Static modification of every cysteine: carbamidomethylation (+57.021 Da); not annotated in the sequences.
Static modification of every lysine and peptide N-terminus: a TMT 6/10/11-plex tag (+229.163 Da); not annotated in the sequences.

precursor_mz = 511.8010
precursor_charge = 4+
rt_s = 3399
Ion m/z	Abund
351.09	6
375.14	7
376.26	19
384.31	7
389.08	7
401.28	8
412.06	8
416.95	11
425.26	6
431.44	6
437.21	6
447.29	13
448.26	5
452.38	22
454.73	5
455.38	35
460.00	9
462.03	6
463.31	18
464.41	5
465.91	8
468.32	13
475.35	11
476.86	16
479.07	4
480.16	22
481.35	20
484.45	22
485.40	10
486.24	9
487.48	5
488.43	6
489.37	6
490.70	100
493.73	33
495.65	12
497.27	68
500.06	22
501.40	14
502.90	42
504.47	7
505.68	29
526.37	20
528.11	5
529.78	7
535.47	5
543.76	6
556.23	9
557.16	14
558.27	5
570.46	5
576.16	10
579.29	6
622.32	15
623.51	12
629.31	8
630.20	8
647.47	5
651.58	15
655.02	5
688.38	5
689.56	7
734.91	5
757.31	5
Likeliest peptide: THPDKITGCLSK (confidence 0.95)
Calculated monoisotopic mass: 2043.1755 Da
Mass error: -0.3 ppm
Matched intensity: 19%
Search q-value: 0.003
Source protein: Dedicator of cytokinesis protein 4 (DOCK4, Q8N1I0)
Location: 592-603
Stretches of unproven order: T1-H2, P3-C9
Ion assignments:
| m/z | ion |
|---|---|
| 376.26 | y1 |
| 463.31 | y2 |
| 464.41 | y2 isotope |
| 468.32 | b2 |
| 490.70 | b9+++ |
| 576.16 | b6++ or y3 |

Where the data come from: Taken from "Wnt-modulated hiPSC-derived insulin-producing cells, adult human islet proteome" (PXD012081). This one is from Homo sapiens. The sample: run type: fraction series; material: hiPSC-derived pancreatic endocrine cells and adult pancreatic islets (mixed in TMT pool); extract: basic pH reversed-phase peptide fraction. Proteins were cut into peptides with trypsin. Which instrument and fragmentation? Orbitrap Fusion and CID. Low-resolution MS/MS; allow 0.5 m/z on fragment masses.